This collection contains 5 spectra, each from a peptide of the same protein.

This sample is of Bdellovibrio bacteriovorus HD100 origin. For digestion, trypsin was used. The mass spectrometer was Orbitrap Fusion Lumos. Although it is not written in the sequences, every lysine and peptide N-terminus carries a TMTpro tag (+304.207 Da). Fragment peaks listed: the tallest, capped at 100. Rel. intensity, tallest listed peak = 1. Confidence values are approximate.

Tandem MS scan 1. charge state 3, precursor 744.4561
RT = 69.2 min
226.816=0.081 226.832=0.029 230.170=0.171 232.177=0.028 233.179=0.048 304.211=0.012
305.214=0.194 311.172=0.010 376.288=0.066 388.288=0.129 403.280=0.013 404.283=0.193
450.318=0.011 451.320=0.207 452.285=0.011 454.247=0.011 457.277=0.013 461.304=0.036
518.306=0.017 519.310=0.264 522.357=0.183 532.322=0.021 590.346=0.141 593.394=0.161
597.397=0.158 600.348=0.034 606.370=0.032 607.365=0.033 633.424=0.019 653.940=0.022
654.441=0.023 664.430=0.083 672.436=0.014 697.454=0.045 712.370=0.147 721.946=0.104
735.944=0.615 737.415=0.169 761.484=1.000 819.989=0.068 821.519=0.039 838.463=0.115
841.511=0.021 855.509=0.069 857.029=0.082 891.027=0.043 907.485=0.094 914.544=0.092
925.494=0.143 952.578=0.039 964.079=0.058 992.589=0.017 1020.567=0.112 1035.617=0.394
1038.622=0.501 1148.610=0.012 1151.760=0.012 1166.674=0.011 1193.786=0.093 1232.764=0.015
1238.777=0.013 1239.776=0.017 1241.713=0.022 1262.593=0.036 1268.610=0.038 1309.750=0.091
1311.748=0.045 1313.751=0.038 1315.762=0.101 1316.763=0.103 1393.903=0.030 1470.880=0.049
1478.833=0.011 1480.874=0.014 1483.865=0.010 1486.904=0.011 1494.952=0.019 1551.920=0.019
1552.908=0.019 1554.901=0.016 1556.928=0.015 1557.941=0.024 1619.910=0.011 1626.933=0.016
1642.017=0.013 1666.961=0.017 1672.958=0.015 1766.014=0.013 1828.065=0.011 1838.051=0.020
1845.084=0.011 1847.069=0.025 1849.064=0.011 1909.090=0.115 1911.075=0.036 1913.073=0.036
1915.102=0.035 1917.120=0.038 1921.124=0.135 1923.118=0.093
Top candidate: VDAFTSIKPAAAK (secure)
Matched peaks: tag ion at 305.21; internal PAAA at 311.17; a1 at 376.29; b1 at 404.28; y1 at 451.32; b2 at 519.31; y2 at 522.36; b3 at 590.35; y3 at 593.39; y6²⁺ at 597.40; internal SIK at 633.42; y7²⁺ at 653.94; y7²⁺ 13C at 654.44; y4 at 664.43; internal KPAA at 672.44; y8²⁺ at 697.45; b8²⁺ at 735.94; b4 at 737.42; y5 at 761.48; b10²⁺ at 819.99; y10²⁺ at 821.52; b5 at 838.46; b11²⁺ at 855.51; y11²⁺ at 857.03; b12²⁺ at 891.03; b6-H2O at 907.49; y12²⁺ at 914.54; b6 at 925.49; b7-H2O at 1020.57; y6 at 1193.79; y8 at 1393.90; b8 at 1470.88; y9 at 1494.95; y10 at 1642.02

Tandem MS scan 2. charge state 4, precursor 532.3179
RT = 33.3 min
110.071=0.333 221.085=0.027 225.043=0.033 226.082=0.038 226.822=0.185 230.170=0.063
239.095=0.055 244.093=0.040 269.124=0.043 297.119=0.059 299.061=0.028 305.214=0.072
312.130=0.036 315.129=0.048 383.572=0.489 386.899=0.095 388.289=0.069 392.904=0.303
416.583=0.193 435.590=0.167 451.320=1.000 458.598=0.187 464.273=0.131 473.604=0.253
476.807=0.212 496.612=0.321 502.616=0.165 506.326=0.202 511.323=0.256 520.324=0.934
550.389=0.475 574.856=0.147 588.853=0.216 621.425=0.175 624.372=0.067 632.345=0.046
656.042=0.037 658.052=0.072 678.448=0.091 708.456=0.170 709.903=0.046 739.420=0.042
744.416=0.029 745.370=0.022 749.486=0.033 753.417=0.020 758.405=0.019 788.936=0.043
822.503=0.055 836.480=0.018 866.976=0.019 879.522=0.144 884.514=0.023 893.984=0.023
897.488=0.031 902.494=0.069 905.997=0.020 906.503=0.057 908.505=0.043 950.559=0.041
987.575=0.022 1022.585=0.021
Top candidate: KGASSHAGNSAVK (secure)
Matched peaks: H immonium at 110.07; tag ion at 305.21; internal SSH at 312.13; b6³⁺ at 392.90; b7³⁺ at 416.58; b8³⁺ at 435.59; y1 at 451.32; b9³⁺ at 473.60; b4²⁺ at 476.81; b10³⁺ at 502.62; b5-H2O²⁺ at 511.32; b5²⁺ at 520.32; y2 at 550.39; b6²⁺ at 588.85; y3 at 621.43; b7²⁺ at 624.37; y4 at 708.46; b9²⁺ at 709.90; b10-H2O²⁺ at 744.42; b10²⁺ at 753.42; b11²⁺ at 788.94; y5 at 822.50; y6 at 879.52; y7 at 950.56

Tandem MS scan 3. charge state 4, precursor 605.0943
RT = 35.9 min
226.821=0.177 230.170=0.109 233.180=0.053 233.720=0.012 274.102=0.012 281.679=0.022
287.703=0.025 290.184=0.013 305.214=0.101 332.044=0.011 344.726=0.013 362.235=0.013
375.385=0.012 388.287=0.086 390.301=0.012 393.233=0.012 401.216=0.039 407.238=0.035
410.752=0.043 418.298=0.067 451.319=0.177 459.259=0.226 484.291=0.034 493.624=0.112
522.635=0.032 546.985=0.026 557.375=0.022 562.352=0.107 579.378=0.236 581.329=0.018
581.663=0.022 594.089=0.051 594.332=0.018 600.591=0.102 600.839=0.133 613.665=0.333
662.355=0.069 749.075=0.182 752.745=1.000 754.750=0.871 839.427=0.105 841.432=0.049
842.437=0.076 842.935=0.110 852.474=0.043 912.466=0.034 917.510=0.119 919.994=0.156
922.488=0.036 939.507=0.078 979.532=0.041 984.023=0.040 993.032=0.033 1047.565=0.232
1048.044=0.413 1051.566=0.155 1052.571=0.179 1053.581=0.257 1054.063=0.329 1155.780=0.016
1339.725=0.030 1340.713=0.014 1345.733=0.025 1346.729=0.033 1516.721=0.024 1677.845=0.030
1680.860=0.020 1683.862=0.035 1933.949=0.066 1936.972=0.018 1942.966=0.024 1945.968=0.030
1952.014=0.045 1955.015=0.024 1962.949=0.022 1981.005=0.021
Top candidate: IRNNDKESTGDQK (secure)
Matched peaks: internal TGD at 274.10; y2-NH3²⁺ at 281.68; b2²⁺ at 287.70; tag ion at 305.21; b3²⁺ at 344.73; a1 at 390.30; b4-NH3²⁺ at 393.23; b1 at 418.30; y1 at 451.32; b5²⁺ at 459.26; b7³⁺ at 493.62; b8³⁺ at 522.64; b2-NH3 at 557.38; y2-NH3 at 562.35; y2 at 579.38; precursor-H2O⁴⁺ at 600.59; precursor-NH3⁴⁺ at 600.84; b11³⁺ at 613.67; y5 at 852.47; b5 at 917.51; b11²⁺ at 919.99; y11²⁺ at 922.49; y6 at 939.51; b12²⁺ at 984.02

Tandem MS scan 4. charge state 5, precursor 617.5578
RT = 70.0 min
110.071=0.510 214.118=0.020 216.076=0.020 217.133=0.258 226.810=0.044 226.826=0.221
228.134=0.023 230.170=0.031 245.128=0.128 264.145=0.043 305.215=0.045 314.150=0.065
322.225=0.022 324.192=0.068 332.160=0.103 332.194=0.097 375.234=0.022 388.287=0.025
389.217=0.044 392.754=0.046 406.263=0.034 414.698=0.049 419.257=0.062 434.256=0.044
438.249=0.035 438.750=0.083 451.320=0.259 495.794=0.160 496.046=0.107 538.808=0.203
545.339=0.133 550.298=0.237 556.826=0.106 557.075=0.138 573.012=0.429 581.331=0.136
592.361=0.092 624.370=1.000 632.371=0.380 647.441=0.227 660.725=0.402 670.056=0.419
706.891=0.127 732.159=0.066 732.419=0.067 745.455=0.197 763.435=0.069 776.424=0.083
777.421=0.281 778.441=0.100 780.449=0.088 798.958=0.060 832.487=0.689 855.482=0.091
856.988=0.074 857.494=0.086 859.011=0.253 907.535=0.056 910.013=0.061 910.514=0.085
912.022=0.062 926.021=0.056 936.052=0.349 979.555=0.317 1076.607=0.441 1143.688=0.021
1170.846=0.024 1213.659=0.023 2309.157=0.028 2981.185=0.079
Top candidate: EGRPIKIEANPGHPFSISGLSIR (secure)
Matched peaks: H immonium at 110.07; internal PF-CO at 217.13; internal PF at 245.13; tag ion at 305.22; internal PFS-H2O at 314.15; b3²⁺ at 324.19; internal PFS at 332.16; y3 at 375.23; a1 at 406.26; b1 at 434.26; y10²⁺ at 538.81; y5 at 545.34; b10³⁺ at 573.01; b12³⁺ at 624.37; y6 at 632.37; b13³⁺ at 670.06; y7 at 745.46; y8 at 832.49; b10²⁺ at 859.01; b11²⁺ at 907.54; b12²⁺ at 936.05; y9 at 979.56; y10 at 1076.61; y11 at 1213.66

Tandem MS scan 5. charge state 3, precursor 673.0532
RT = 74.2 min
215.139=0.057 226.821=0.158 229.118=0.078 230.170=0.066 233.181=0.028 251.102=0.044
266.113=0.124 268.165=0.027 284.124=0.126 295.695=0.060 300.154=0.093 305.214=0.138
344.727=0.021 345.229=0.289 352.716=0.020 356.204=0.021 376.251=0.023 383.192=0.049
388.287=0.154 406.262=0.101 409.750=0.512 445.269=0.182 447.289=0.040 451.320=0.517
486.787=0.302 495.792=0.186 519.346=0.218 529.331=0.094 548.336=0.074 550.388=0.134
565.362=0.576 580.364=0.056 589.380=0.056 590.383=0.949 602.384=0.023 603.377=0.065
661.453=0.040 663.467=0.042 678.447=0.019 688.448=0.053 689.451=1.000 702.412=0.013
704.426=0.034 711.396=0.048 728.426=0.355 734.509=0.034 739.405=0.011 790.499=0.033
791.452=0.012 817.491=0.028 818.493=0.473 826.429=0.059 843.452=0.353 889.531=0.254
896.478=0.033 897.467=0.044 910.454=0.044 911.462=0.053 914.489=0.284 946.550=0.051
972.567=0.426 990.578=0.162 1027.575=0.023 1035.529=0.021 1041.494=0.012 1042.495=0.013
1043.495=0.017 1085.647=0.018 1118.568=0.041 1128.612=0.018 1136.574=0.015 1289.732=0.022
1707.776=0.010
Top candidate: TIAVEATLADYNK (secure)
Matched peaks: internal TL at 215.14; internal VE at 229.12; internal AVE at 300.15; tag ion at 305.21; y3-NH3²⁺ at 356.20; b1 at 406.26; y1 at 451.32; b2 at 519.35; y2-NH3 at 548.34; y2 at 565.36; b3 at 590.38; a4 at 661.45; b4 at 689.45; y3-NH3 at 711.40; y3 at 728.43; a5 at 790.50; b5 at 818.49; y4-NH3 at 826.43; y4 at 843.45; b6 at 889.53; y5-H2O at 896.48; y5-NH3 at 897.47; y5 at 914.49; b7-H2O at 972.57; b7 at 990.58; y6 at 1027.58; b8-H2O at 1085.65; y7 at 1128.61; b10 at 1289.73
Probably mixed in: GLQTSDETFAIVK, 3+, precursor 673.05. Ions: y2 at 550.39; b3 at 603.38; y3 at 663.47; b4 at 704.43; y4 at 734.51; b5 at 791.45; b7 at 1035.53; b8 at 1136.57

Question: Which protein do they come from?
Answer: Molybdopterin oxidoreductase, iron-sulfur binding subunit (hmoA, Q6MML9).

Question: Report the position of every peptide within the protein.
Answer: EGRPIKIEANPGHPFSISGLSIR (115-137), KGASSHAGNSAVK (325-337), VDAFTSIKPAAAK (590-602), TIAVEATLADYNK (748-760), IRNNDKESTGDQK (1010-1022).

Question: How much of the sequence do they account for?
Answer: 75 of 1033 residues (7%).